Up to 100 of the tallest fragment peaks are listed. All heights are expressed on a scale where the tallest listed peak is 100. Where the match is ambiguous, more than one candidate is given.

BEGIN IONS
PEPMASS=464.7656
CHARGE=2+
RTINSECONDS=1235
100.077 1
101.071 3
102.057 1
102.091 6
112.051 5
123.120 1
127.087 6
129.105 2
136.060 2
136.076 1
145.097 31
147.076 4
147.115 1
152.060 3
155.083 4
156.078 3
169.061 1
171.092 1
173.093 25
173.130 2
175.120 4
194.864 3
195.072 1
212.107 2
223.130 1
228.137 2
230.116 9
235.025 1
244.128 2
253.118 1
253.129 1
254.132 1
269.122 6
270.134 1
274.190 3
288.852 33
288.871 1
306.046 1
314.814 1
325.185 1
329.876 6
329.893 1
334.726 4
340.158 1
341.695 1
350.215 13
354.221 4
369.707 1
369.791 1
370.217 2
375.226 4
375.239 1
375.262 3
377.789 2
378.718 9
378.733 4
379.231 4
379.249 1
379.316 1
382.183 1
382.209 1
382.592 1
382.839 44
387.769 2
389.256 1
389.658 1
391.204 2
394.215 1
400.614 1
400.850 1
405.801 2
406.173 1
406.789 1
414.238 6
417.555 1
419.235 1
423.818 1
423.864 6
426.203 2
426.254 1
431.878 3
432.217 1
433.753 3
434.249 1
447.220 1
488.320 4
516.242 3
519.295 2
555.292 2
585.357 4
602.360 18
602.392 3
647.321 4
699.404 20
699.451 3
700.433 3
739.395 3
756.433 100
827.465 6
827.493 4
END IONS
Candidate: TAGPNLTVR
Confidence in the match: firm, 99%
Other possibilities: none found
Intensity explained: 53% | Cleavages seen: 8 of 8 | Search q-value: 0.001 | Observed mass: 927.517 Da | Order taken from the database: none
Peak annotations: 756.43: y7, 145.10: a2, 173.09: b2, 699.40: y6, 602.36: y5, 350.22: y6²⁺, 230.12: b3, 378.72: y7²⁺, 269.12: internal GPN, 414.24: y8²⁺, 827.47: y8, 155.08: b2-H2O, 175.12: y1, 488.32: y4, 585.36: y5-NH3, 274.19: y2, 739.40: y7-NH3, 212.11: b3-H2O, 228.14: internal NL, 370.22: y7-NH3²⁺, 325.19: internal PNL, 340.16: internal AGPN, 341.70: y6-NH3²⁺, 369.71: y7-H2O²⁺, 375.24: y3, 382.21: internal GPNL

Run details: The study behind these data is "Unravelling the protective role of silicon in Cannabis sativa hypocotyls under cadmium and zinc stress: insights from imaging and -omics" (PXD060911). The sample was taken from Cannabis sativa. The sample: material: hypocotyl; treatment: control. The proteins had been digested by trypsin. The instrument was TripleTOF 6600, and the fragmentation method was CID.